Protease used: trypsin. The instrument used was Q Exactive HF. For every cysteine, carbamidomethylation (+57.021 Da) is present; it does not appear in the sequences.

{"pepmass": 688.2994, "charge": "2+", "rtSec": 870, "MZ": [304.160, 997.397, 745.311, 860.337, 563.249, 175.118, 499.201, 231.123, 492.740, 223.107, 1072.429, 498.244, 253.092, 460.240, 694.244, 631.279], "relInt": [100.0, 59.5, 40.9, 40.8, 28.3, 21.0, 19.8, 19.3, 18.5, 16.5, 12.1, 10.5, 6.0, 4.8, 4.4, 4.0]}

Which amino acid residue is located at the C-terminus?
R, that is, arginine.

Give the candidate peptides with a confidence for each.
SYKHN[+0.9840]YYDER, confident, 99%

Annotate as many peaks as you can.
* 175.12 = y1
* 223.11 = a2
* 253.09 = internal HN[+0.9840]
* 304.16 = y2
* 498.24 = b4-H2O
* 499.20 = y7++
* 563.25 = y8++
* 631.28 = b5
* 745.31 = y5
* 860.34 = y6
* 997.40 = y7
* 1072.43 = b8

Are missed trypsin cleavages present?
1, C-terminal to K3.

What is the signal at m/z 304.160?
m/z 304.160 is y2: the last 2 residues (ER), charge 1+.

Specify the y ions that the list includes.
y1, y2, y5, y6, y7 and y8.